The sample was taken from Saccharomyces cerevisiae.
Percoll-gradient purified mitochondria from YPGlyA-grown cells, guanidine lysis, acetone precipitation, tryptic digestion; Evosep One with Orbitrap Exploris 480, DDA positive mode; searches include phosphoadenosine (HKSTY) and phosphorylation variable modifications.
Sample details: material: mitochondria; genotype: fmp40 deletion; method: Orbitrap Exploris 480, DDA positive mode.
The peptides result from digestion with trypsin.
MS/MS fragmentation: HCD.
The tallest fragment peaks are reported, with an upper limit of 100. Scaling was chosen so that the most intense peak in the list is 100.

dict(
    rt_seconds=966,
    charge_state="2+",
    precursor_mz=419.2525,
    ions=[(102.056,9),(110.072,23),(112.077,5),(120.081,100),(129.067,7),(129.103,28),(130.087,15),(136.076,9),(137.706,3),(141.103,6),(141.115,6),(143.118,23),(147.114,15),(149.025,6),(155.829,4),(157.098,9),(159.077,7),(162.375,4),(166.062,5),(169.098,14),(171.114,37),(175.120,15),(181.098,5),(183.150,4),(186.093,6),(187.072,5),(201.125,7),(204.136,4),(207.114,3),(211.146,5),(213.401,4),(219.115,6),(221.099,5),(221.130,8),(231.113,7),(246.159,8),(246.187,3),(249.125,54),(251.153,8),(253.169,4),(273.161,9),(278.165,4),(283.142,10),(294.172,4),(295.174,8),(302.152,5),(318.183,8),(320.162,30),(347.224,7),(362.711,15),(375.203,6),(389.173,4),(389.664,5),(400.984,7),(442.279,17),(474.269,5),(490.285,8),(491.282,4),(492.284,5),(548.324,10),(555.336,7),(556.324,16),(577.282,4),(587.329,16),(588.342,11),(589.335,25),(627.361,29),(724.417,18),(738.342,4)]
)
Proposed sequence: IPANPVAR - confident
PTMs: none
Theoretical neutral mass: 836.4868 Da
Error: +4.3 ppm
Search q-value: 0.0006
Source protein: Threonylcarbamoyl-AMP synthase (SUA5, P32579)
Species: Saccharomyces cerevisiae
Residues the ladder does not order: P5-V6
Identified fragments:
* 175.120 = y_1
* 183.150 = a_2
* 211.146 = b_2
* 246.159 = y_2
* 362.711 = y_7(2+)
* 442.279 = y_4
* 556.324 = y_5
* 627.361 = y_6
* 724.417 = y_7